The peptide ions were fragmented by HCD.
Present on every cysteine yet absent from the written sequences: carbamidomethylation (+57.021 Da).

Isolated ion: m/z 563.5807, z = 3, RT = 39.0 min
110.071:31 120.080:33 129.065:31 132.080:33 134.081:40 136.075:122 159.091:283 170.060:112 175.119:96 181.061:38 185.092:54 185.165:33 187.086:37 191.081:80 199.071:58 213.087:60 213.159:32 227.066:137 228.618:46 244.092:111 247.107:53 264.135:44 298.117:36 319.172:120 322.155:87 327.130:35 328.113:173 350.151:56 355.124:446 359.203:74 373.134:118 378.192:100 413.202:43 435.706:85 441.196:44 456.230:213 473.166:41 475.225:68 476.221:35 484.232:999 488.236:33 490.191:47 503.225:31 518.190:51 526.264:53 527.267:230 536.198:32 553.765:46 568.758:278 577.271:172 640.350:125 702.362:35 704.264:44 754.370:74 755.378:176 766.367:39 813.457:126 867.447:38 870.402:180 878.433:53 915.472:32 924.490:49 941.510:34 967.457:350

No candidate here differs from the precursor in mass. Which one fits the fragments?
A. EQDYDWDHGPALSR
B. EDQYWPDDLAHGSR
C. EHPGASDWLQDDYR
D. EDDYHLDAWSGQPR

Option: B; peptide: EDQYWPDDLAHGSR. Per candidate, the matched b and y ions number 4 for A, 16 for B, 1 for C and 1 for D.

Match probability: 99%
Annotation: {"Imm-H": 110.071, "Imm-Y": 136.075, "Imm-W": 159.091, "y1": 175.119, "internal PD-CO": 185.092, "internal PD": 213.087, "b2-H2O": 227.066, "y4^2": 228.618, "internal DQ": 244.092, "y5^2": 264.135, "y3": 319.172, "internal YW-CO": 322.155, "internal PDD": 328.113, "internal YW": 350.151, "b3-H2O": 355.124, "b3": 373.134, "y7^2": 378.192, "y8^2": 435.706, "internal PDDL": 441.196, "y4": 456.230, "y9-H2O^2": 475.225, "y9^2": 484.232, "b4-H2O": 518.190, "y5": 527.267, "b4": 536.198, "y10-NH3^2": 568.758, "y10^2": 577.271, "y6": 640.350, "b5-H2O": 704.264, "y7": 755.378, "y8": 870.402, "y9": 967.457}